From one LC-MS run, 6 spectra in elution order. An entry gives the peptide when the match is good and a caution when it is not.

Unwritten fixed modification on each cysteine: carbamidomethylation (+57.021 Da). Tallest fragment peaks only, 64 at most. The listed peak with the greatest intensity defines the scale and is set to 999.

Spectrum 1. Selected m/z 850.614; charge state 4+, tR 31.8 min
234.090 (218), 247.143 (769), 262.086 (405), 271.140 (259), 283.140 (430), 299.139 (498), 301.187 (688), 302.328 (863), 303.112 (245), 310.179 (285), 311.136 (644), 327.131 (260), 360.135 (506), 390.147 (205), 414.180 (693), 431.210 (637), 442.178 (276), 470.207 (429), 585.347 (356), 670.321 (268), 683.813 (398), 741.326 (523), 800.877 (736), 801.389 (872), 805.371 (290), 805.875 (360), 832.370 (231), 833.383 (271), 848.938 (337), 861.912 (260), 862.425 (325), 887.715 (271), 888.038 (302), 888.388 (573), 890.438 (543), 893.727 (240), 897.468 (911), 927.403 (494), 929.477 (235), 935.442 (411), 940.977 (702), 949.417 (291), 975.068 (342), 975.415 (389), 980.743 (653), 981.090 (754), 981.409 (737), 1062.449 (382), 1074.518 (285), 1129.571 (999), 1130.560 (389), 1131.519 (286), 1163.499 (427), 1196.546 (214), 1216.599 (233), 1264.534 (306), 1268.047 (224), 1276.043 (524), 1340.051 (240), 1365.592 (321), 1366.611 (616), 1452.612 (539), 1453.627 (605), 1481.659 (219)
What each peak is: 301.187 [y3+], 585.347 [y5+], 929.477 [y8+], 1366.611 [y12+], 683.813 [y12++], 1481.659 [y13+], 741.326 [y13++], 805.371 [y14++], 861.912 [y15++], 935.442 [y16++], 1131.519 [y19++], 1276.043 [y21++], 893.727 [y22+++], 927.403 [y23+++], 980.743 [y24+++], 303.112 [b3+], 360.135 [b4+], 1074.518 [y9-H2O+], 442.178 [b5-NH3+], 271.140 [NGV internal], 283.140 [QPG internal], 805.875 [y14++ isotope]
Sequence: MGNGVCTQCEDNYFLKDGGCYQTDRQPGK selected as M+1 - almost certain

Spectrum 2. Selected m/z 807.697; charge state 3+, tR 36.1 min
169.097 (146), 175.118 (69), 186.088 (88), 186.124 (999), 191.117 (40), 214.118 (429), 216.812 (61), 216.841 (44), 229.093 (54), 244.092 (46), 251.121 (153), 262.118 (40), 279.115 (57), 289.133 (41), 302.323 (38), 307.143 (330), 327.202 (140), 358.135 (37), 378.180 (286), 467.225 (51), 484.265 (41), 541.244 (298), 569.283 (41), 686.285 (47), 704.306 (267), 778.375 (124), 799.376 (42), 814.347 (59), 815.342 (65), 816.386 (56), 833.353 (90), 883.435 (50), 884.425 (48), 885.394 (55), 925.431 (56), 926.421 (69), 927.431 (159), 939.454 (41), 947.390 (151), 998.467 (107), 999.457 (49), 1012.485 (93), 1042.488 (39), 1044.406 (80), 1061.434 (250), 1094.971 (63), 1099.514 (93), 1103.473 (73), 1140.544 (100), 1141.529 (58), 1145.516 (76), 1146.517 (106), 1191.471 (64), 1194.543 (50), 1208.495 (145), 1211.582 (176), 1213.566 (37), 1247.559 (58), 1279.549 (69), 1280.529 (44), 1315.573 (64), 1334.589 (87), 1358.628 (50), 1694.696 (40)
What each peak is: 307.143 [y2+], 378.180 [y3+], 541.244 [y4+], 704.306 [y5+], 833.353 [y6+], 947.390 [y7+], 1061.434 [y8+], 1208.495 [y9+], 1279.549 [y10+], 1694.696 [y14+], 1103.473 [y18++], 214.118 [b2+], 327.202 [b3+], 883.435 [b8+], 1012.485 [b9+], 1140.544 [b10+], 1211.582 [b11+], 289.133 [y2-H2O+], 815.342 [y6-H2O+], 1044.406 [y8-NH3+], 1191.471 [y9-NH3+], 1094.971 [y18-NH3++], 1194.543 [b11-NH3+], 186.124 [a2+], 229.093 [NN internal], 244.092 [NE internal], 262.118 [FN internal], 358.135 [NNE internal]
Sequence: NVLFNHGTEQAFNNEYYACK selected as M+2 - almost certain

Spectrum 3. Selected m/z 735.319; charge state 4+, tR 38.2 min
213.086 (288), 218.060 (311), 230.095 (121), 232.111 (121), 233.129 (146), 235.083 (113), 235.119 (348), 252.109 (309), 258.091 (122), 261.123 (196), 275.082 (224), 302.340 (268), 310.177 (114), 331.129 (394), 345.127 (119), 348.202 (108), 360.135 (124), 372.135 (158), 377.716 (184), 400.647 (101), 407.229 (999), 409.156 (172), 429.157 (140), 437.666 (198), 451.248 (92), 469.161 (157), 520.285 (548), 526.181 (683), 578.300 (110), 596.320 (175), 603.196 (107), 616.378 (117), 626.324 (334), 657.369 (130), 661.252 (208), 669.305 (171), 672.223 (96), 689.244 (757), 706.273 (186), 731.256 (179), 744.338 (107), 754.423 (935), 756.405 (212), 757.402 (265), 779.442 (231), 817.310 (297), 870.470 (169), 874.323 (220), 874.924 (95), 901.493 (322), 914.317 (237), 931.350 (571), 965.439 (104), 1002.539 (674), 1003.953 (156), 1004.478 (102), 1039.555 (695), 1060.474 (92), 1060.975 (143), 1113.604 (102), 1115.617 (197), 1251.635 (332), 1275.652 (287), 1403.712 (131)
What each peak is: 310.177 [y2+], 407.229 [y3+], 657.369 [y5+], 754.423 [y6+], 377.716 [y6++], 901.493 [y7+], 451.248 [y7++], 1002.539 [y8+], 1115.617 [y9+], 1275.652 [y10+], 1403.712 [y11+], 874.924 [y14++], 669.305 [y16+++], 1060.474 [y18++], 252.109 [b2+], 469.161 [b4+], 235.083 [b4++], 526.181 [b5+], 689.244 [b6+], 345.127 [b6++], 817.310 [b7+], 409.156 [b7++], 874.323 [b8+], 437.666 [b8++], 931.350 [b9+], 672.223 [b6-NH3+], 400.647 [b7-NH3++], 429.157 [b8-NH3++], 914.317 [b9-NH3+], 661.252 [a6+], 218.060 [GC internal], 230.095 [PC-CO internal], 233.129 [PY-CO internal], 235.119 [PH internal], 258.091 [PC internal], 261.123 [PY internal], 275.082 [CN internal], 348.202 [PHL internal], 360.135 [CAQ internal], 372.135 [PCN internal], 603.196 [PCNCA internal], 731.256 [PCNCAQ internal], 1060.975 [y18++ isotope]
Sequence: NHGCGYQGGPCNCAQCITFPHLPYK selected as M+2 - almost certain

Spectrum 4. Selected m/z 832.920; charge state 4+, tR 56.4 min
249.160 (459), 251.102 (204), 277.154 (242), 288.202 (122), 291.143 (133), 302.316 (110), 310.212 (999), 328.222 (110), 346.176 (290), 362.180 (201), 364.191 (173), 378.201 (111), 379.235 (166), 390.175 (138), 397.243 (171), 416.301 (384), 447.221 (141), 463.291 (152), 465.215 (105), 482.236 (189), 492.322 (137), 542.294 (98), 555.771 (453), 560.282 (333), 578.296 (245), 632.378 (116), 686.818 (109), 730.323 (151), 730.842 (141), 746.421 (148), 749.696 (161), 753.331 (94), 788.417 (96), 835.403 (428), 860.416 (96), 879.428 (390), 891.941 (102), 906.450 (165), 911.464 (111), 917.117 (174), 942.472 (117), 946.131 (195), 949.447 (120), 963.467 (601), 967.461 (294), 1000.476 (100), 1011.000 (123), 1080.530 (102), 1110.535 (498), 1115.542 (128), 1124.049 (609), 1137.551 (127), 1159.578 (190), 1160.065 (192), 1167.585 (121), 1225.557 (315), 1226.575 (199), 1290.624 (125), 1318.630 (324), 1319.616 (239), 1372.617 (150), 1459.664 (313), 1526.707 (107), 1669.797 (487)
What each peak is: 288.202 [y2+], 416.301 [y3+], 632.378 [y5+], 746.421 [y6+], 906.450 [y7+], 963.467 [y8+], 482.236 [y8++], 1110.535 [y9+], 555.771 [y9++], 1225.557 [y10+], 1372.617 [y11+], 686.818 [y11++], 1459.664 [y12+], 730.323 [y12++], 1669.797 [y14+], 835.403 [y14++], 891.941 [y15++], 942.472 [y16++], 1011.000 [y17++], 1124.049 [y19++], 749.696 [y19+++], 1159.578 [y20++], 860.416 [y23+++], 1318.630 [y24++], 879.428 [y24+++], 917.117 [y25+++], 946.131 [y26+++], 1000.476 [y27+++], 328.222 [b3+], 1115.542 [y19-NH3++], 310.212 [b3-H2O+], 249.160 [LY-CO internal], 251.102 [YS internal], 277.154 [LY internal], 378.201 [TLY internal], 578.296 [PEHTL internal]
Sequence: LTLYSLGGGFAPEHTLPISFDFGCNTDKIR selected as M+2 - almost certain

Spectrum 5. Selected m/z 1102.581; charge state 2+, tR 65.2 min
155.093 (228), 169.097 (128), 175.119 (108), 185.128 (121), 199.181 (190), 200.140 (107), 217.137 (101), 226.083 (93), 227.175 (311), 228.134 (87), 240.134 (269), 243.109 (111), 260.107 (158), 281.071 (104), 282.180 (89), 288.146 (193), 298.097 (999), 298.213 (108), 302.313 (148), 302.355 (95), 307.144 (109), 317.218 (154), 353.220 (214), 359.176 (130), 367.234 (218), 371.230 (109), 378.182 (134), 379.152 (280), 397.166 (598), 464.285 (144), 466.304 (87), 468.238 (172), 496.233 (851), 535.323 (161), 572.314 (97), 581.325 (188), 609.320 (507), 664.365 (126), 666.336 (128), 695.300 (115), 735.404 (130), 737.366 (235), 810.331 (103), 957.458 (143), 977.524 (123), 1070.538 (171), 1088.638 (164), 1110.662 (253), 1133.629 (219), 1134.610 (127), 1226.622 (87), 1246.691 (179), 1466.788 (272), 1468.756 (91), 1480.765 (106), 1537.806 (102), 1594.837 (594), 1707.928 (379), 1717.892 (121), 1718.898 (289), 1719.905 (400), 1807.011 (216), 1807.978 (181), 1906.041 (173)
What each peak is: 317.218 [y3+], 464.285 [y4+], 535.323 [y5+], 664.365 [y6+], 735.404 [y7+], 977.524 [y9+], 1133.629 [y11+], 1246.691 [y12+], 1466.788 [y14+], 1537.806 [y15+], 1594.837 [y16+], 1707.928 [y17+], 1807.011 [y18+], 1906.041 [y19+], 298.097 [b2+], 397.166 [b3+], 496.233 [b4+], 609.320 [b5+], 666.336 [b6+], 737.366 [b7+], 957.458 [b9+], 1070.538 [b10+], 1226.622 [b12+], 1468.756 [b14+], 379.152 [b3-H2O+], 468.238 [a4+], 581.325 [a5+], 185.128 [LA internal], 260.107 [CV internal], 359.176 [CVV internal]
Sequence: HCVVIGAGYIGVELAEAFGLK selected as M+1 - almost certain

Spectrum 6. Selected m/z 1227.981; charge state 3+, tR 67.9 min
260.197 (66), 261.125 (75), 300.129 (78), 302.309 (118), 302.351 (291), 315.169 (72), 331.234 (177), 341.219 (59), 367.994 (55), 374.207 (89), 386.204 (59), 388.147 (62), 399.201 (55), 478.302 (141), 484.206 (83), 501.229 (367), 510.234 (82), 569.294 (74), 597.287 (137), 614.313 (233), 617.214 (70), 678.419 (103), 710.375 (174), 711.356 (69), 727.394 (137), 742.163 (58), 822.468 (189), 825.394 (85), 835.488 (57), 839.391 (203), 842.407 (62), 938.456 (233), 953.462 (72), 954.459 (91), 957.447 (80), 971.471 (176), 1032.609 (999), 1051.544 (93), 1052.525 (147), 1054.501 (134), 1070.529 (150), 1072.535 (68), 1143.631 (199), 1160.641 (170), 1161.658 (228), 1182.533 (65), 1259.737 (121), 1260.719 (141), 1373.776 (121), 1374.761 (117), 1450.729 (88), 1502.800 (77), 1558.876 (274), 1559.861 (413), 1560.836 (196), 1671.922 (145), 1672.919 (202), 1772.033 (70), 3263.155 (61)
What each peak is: 260.197 [y2+], 331.234 [y3+], 478.302 [y4+], 678.419 [y6+], 822.468 [y8+], 1032.609 [y10+], 1161.658 [y11+], 1260.719 [y12+], 1374.761 [y13+], 1672.919 [y16+], 388.147 [b4+], 501.229 [b5+], 614.313 [b6+], 727.394 [b7+], 971.471 [b9+], 1070.529 [b10+], 1143.631 [y11-H2O+], 484.206 [b5-NH3+], 597.287 [b6-NH3+], 710.375 [b7-NH3+], 825.394 [b8-NH3+], 953.462 [b9-H2O+], 1052.525 [b10-H2O+], 261.125 [PY internal], 300.129 [GQN internal], 315.169 [SNL internal], 341.219 [NLL internal], 374.207 [PYL internal], 386.204 [ASNL internal], 399.201 [GQNV internal], 954.459 [b9-H2O+ isotope]
Sequence: DASNLLLDEVPYLSSYQVIGQNVQ[Deamidated]PLGSSLFALK selected as M+2 - more likely than not / DASNLLLDEVPYLSSYQVIGQN[Deamidated]VQPLGSSLFALK selected as M+2 - less likely

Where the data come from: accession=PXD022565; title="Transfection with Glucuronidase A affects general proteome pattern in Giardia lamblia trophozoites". Sample organism: Giardia duodenalis assemblage B. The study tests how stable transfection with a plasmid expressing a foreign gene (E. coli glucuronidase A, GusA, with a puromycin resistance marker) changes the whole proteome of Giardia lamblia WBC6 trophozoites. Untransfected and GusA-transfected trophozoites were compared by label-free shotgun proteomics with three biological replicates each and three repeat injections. Sample conditions: strain: WBC6; material: trophozoites; genotype: wild type (untransfected); medium: modified TYI-S-33. Digestion of the proteins employed trypsin. Tandem mass spectra were obtained on Q Exactive HF by means of HCD fragmentation.